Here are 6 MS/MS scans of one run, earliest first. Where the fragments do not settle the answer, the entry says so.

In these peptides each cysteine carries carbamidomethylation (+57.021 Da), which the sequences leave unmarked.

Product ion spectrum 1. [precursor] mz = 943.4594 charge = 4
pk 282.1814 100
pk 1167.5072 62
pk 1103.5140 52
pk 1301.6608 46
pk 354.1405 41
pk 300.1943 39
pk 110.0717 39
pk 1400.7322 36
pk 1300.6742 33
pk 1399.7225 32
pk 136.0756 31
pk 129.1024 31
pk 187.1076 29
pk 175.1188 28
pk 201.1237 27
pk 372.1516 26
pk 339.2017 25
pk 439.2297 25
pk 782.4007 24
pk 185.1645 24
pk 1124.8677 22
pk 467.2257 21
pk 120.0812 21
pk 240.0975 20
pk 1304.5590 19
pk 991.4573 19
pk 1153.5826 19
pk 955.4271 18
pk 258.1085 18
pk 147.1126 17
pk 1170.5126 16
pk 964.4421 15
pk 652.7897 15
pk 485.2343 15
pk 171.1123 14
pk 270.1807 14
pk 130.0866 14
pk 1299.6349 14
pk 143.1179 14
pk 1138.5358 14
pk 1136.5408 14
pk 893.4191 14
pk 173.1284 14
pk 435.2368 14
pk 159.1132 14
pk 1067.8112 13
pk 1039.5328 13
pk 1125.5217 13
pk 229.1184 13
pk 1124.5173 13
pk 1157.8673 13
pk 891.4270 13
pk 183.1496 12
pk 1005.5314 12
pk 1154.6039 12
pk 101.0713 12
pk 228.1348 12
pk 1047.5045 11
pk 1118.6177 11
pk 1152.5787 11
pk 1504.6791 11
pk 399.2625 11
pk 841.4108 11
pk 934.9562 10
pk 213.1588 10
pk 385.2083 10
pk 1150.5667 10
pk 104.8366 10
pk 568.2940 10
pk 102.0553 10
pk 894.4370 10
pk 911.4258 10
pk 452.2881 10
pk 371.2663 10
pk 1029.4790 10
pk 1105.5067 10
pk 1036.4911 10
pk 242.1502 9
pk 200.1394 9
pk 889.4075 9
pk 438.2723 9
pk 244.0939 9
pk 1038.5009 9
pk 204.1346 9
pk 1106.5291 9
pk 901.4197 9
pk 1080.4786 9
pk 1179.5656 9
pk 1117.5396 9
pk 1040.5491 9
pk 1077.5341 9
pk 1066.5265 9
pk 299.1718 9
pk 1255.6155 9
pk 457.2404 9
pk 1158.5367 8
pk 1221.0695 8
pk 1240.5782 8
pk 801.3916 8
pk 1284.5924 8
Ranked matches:
1. VSIVGLDDSGFLQVHQEGGEVVTVHPDGNSFDM[+15.9949]LR as its M+1 isotope (0.75)
2. VSIVGLDDSGFLQ[+0.9840]VHQEGGEVVTVHPDGNSFDM[+15.9949]LR (0.05)
3. VSIVGLDDSGFLQVHQ[+0.9840]EGGEVVTVHPDGNSFDM[+15.9949]LR (0.05)
Measured neutral mass: 3769.808 Da (M+1 peak)
Fragment annotation for the first candidate: [(282.18, "b3-H2O"), (1167.51, "y10"), (1103.51, "y10-CH4SO"), (300.19, "b3"), (110.07, "H immonium"), (187.11, "b2"), (175.12, "y1"), (372.15, "QEGG internal"), (120.08, "F immonium"), (1304.56, "y11"), (955.43, "y8"), (964.44, "y18-H2O²⁺"), (652.79, "y11²⁺"), (270.18, "IVG internal"), (435.24, "y3"), (159.11, "a2"), (1067.81, "y29³⁺"), (1124.52, "y31³⁺"), (891.43, "y8-CH4SO"), (101.07, "Q immonium"), (1504.68, "y13"), (399.26, "b4"), (385.21, "VGLD internal"), (102.06, "E immonium"), (371.27, "a4"), (1029.48, "y28³⁺"), (1105.51, "y30³⁺"), (438.27, "b5-H2O"), (244.09, "EGG internal")]

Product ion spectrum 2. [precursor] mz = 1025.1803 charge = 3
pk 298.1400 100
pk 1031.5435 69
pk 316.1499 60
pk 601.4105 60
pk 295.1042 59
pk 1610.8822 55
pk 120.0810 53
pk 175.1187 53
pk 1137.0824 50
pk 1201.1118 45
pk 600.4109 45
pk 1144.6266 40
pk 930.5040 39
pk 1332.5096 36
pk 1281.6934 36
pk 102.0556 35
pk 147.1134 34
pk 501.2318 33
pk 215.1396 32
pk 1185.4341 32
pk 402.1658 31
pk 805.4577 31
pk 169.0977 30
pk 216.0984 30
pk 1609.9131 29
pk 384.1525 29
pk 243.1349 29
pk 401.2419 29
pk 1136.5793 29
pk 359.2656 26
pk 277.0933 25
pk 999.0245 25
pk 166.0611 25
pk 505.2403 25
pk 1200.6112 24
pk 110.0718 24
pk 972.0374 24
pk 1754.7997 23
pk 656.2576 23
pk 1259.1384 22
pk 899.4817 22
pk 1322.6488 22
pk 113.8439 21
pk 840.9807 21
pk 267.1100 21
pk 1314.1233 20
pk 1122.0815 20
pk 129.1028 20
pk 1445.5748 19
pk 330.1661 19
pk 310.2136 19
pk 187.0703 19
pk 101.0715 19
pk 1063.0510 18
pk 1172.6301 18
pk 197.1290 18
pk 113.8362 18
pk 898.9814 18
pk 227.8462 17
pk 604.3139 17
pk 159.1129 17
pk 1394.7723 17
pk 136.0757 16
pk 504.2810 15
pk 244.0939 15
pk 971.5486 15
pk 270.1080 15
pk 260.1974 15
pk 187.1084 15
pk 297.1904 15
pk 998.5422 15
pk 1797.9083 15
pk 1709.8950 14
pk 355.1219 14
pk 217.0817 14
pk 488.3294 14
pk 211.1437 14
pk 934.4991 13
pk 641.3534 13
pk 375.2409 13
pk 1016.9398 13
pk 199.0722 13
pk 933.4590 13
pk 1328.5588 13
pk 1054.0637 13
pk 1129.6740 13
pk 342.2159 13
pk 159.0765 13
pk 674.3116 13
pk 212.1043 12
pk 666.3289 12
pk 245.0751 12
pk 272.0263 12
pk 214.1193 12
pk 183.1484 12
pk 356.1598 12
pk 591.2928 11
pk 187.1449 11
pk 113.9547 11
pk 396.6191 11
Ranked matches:
1. VSEIEDGAFEGAASVSELHLTANQLESIR as its M+1 isotope (0.99)
Theoretical neutral mass: 3071.5047 Da; Measured neutral mass: 3072.519 Da (M+1 peak)
Fragment annotation: [(298.14, "b3-H2O"), (1031.54, "y9"), (316.15, "b3"), (120.08, "F immonium"), (175.12, "y1"), (1137.08, "y21²⁺ iso1"), (1201.11, "y23²⁺ iso1"), (1144.63, "y10"), (930.50, "y8"), (1281.69, "y11"), (102.06, "E immonium"), (169.10, "b2-H2O"), (1136.58, "y21²⁺"), (1200.61, "y23²⁺"), (110.07, "H immonium"), (899.48, "y16²⁺ iso1"), (1322.65, "y25²⁺"), (1314.12, "y25-NH3²⁺"), (330.17, "SEI internal"), (101.07, "Q immonium"), (1063.05, "y20²⁺"), (898.98, "y16²⁺"), (159.11, "a2"), (1394.77, "y12"), (504.28, "y4"), (244.09, "DGA internal"), (187.11, "b2"), (998.54, "y19²⁺"), (1709.90, "y15"), (934.50, "y17²⁺"), (641.35, "y11²⁺"), (375.24, "y3")]

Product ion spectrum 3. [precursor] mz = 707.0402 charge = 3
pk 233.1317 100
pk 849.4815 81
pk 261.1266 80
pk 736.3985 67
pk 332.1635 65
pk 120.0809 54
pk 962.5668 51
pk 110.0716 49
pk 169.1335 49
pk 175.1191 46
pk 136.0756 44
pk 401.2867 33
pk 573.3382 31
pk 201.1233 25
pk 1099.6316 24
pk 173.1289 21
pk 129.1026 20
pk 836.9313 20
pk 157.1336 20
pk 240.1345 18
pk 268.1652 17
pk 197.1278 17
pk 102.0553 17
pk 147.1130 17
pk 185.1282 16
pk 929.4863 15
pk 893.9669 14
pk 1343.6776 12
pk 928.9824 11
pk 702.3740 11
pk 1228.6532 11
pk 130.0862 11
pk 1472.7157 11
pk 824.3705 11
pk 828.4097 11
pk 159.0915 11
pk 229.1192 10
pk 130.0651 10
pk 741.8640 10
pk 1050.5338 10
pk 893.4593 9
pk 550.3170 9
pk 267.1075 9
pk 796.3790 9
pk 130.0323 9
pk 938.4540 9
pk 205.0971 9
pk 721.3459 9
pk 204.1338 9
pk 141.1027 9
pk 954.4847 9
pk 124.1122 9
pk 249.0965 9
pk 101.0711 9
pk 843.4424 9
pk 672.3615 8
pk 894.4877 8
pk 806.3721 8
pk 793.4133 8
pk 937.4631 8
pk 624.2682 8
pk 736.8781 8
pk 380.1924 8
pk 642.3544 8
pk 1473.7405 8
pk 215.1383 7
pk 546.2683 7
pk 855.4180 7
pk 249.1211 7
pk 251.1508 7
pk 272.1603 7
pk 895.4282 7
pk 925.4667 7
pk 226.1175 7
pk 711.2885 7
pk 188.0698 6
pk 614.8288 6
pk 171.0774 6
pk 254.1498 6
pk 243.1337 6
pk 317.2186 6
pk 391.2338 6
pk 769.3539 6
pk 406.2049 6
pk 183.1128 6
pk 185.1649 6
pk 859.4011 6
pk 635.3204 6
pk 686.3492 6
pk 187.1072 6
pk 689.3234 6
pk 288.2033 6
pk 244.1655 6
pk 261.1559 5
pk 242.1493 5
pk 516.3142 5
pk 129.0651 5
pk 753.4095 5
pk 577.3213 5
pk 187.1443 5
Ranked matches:
1. M[+15.9949]LALSLEDEHLLYGDIIR as its M+2 isotope (0.99)
Theoretical neutral mass: 2116.0874 Da; Measured neutral mass: 2118.099 Da (M+2 peak)
Fragment annotation: [(233.13, "a2"), (849.48, "y7"), (261.13, "b2"), (736.40, "y6"), (332.16, "b3"), (962.57, "y8"), (110.07, "H immonium"), (175.12, "y1"), (136.08, "Y immonium"), (401.29, "y3"), (573.34, "y5"), (201.12, "LS internal"), (1099.63, "y9"), (173.13, "LS-CO internal"), (836.93, "y14²⁺"), (157.13, "LA-CO internal"), (268.17, "b3-CH4SO"), (197.13, "b2-CH4SO"), (102.06, "E immonium"), (185.13, "LA internal"), (929.49, "y16²⁺ iso1"), (928.98, "y16²⁺"), (828.41, "y14-NH3²⁺"), (229.12, "DI internal"), (550.32, "y9²⁺"), (267.11, "EH internal"), (249.10, "EH-H2O internal"), (793.41, "y13²⁺"), (736.88, "y12²⁺"), (380.19, "EHL internal"), (215.14, "LE-CO internal"), (251.15, "HL internal"), (272.16, "ALS internal"), (254.15, "ALS-H2O internal"), (243.13, "LE internal"), (183.11, "LS-H2O internal"), (288.20, "y2"), (516.31, "y4")]

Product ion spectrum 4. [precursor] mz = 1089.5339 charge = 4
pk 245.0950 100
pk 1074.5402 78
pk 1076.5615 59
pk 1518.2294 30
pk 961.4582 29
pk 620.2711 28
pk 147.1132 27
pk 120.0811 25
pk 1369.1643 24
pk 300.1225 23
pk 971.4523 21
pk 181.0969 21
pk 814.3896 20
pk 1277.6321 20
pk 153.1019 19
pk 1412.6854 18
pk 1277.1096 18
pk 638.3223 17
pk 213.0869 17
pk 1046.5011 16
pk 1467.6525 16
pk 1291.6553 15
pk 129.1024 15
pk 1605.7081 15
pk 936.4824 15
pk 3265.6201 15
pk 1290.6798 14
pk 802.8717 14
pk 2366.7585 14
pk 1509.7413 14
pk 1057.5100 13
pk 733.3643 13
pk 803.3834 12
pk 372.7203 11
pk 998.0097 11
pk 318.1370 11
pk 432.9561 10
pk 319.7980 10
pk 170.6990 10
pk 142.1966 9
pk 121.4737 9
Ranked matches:
1. KELENAEFIPM[+15.9949]PDSPSPLSAAFSESEKDTLPYEELQGLK as its M+2 isotope (0.60)
Measured neutral mass: 4354.106 Da (M+2 peak)
Fragment annotation: [(1074.54, "b9"), (1076.56, "y9"), (1518.23, "y28²⁺"), (961.46, "b8"), (147.11, "y1"), (120.08, "F immonium"), (814.39, "b7"), (129.10, "y1-H2O"), (1290.68, "y11"), (1057.51, "b9-NH3")]

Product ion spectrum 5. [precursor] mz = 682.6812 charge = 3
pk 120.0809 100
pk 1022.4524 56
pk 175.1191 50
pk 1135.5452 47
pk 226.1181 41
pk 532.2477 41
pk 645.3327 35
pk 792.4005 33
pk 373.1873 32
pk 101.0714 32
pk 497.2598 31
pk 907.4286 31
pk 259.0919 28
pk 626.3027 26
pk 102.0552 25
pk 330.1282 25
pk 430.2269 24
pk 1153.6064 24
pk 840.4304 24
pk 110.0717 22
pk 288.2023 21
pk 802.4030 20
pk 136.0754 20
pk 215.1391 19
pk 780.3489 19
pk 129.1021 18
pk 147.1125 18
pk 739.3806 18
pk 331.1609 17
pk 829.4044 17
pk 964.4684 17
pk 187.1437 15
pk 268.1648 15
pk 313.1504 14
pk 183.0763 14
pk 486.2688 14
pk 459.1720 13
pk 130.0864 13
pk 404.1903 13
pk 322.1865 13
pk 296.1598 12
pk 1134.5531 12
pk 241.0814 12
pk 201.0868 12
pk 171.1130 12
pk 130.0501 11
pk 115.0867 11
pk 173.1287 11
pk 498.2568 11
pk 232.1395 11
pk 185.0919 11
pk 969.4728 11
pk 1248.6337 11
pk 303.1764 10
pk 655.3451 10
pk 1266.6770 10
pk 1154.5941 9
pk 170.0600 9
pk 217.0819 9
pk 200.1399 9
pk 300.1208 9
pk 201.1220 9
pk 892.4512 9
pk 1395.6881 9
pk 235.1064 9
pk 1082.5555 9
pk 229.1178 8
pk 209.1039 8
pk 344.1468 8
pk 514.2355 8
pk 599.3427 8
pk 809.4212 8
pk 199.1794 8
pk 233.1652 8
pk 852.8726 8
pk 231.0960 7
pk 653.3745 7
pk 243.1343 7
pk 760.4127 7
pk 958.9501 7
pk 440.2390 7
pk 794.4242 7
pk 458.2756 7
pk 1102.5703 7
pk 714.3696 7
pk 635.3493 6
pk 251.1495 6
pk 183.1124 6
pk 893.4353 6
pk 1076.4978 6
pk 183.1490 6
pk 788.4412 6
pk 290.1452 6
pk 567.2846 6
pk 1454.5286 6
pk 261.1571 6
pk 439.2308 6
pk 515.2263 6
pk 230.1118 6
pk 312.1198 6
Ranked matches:
1. [+27.9949]-TEAEIAHIALETLEGHQR (0.90)
Theoretical neutral mass: 2045.0178 Da; Measured neutral mass: 2045.022 Da
Fragment annotation: [(175.12, "y1"), (101.07, "Q immonium"), (497.26, "y4"), (259.09, "b2"), (626.30, "y5"), (102.06, "a1"), (330.13, "b3"), (1153.61, "y10"), (840.43, "y7"), (110.07, "H immonium"), (780.35, "b7"), (739.38, "y6"), (964.47, "b9"), (459.17, "b4"), (322.19, "IAH internal"), (241.08, "b2-H2O"), (130.05, "b1"), (969.47, "y8"), (303.18, "y2"), (1266.68, "y11"), (1082.56, "y9"), (231.10, "a2"), (440.24, "y3"), (794.42, "y14²⁺"), (893.44, "b8"), (312.12, "b3-H2O")]

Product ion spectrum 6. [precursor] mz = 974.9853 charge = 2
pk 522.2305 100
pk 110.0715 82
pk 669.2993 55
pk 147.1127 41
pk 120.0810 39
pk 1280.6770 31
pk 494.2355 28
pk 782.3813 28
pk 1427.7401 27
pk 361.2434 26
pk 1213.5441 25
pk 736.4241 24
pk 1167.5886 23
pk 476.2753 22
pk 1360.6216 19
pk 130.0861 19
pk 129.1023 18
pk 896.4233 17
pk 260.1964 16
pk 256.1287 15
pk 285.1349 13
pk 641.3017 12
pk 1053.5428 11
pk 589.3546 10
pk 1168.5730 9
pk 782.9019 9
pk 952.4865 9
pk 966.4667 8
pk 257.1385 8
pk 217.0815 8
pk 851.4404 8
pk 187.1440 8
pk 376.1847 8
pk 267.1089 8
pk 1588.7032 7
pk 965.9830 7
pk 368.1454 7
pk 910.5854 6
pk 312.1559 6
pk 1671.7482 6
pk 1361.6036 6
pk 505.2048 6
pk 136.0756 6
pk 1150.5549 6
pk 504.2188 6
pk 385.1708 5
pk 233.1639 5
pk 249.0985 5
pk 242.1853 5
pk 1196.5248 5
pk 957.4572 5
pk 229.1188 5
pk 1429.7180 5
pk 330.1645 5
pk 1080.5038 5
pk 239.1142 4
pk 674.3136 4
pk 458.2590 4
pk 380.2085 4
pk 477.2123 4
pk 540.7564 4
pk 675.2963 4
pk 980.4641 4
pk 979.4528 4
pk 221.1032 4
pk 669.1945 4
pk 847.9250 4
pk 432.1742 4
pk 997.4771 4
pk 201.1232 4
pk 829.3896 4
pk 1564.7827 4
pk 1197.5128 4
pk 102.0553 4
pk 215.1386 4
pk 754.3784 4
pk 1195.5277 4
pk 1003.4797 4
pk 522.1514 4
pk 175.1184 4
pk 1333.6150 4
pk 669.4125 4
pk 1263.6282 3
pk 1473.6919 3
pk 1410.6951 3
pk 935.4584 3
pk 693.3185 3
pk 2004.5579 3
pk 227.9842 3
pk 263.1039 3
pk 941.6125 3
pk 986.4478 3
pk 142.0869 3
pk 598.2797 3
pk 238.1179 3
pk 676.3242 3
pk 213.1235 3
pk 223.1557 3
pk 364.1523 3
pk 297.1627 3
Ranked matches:
1. [+27.9949]-LNEHFLNTTDFLDTIK (0.80)
Measured neutral mass: 1947.956 Da
Fragment annotation: [(522.23, "b4"), (110.07, "H immonium"), (669.30, "b5"), (147.11, "y1"), (120.08, "F immonium"), (1280.68, "y11"), (494.24, "a4"), (782.38, "b6"), (1427.74, "y12"), (361.24, "y3"), (1213.54, "b10"), (736.42, "y6"), (1167.59, "y10"), (476.28, "y4"), (1360.62, "b11"), (130.09, "y1-NH3"), (129.10, "y1-H2O"), (896.42, "b7"), (260.20, "y2"), (256.13, "b2"), (285.13, "HF internal"), (641.30, "a5"), (1053.54, "y9"), (589.35, "y5"), (782.90, "y13²⁺"), (952.49, "y8"), (966.47, "parent-NH3²⁺"), (257.14, "HF-CO internal"), (217.08, "TD internal"), (851.44, "y7"), (187.14, "TI-CO internal"), (376.18, "DFL internal"), (267.11, "EH internal"), (965.98, "parent-H2O²⁺"), (368.15, "b3-NH3"), (312.16, "LDT-H2O internal"), (1671.75, "b14-H2O"), (505.20, "b4-NH3"), (1150.55, "y10-NH3"), (504.22, "b4-H2O"), (385.17, "b3"), (249.10, "EH-H2O internal"), (242.19, "y2-H2O"), (1196.52, "b10-NH3"), (229.12, "LD internal"), (330.16, "LDT internal"), (1080.50, "b9-H2O"), (239.11, "EH-CO internal"), (458.26, "y4-H2O"), (540.76, "b9-H2O²⁺"), (980.46, "b8-H2O iso1"), (979.45, "b8-H2O"), (432.17, "NTTD internal"), (997.48, "b8"), (201.12, "LD-CO internal"), (1564.78, "y13"), (102.06, "E immonium"), (215.14, "TI internal"), (1195.53, "b10-H2O"), (1473.69, "b12"), (263.10, "DF internal"), (142.09, "b1"), (238.12, "b2-H2O"), (364.15, "TDF internal")]

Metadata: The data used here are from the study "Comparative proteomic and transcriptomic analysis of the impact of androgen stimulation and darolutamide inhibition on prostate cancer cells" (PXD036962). Sample origin: Homo sapiens. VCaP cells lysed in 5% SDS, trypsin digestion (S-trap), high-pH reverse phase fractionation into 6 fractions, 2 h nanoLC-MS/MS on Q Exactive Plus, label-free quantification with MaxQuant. Sample details: strain: VCaP; material: prostate cancer cell line. Peptides were produced with trypsin as the protease. For these measurements the instrument was Q Exactive Plus and fragmentation was done by HCD.